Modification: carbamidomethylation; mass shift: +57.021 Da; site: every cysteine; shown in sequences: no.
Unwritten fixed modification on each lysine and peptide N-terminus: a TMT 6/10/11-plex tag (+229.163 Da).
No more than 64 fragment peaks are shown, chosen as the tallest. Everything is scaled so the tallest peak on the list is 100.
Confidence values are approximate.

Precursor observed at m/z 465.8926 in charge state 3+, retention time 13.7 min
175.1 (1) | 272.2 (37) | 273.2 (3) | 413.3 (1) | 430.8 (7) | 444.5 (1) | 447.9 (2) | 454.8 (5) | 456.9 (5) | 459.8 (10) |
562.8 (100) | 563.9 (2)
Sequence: AEPACGGHDPR
Match probability: 60%
Close rivals: none
Neutral mass: 1394.656 Da
Peak annotations:
ion	m/z
y1+	175.1
y2+	272.2
precursor-H2O+++	459.8
b9++	562.8

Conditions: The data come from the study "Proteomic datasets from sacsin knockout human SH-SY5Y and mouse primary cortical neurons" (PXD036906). organism=Mus musculus. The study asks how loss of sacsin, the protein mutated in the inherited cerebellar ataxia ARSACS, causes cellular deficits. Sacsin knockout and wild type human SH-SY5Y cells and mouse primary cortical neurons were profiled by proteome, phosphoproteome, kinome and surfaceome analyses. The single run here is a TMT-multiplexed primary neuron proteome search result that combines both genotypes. Digest: trypsin. Fragment ions were generated by CID. Fragment m/z values are accurate only to about 0.5.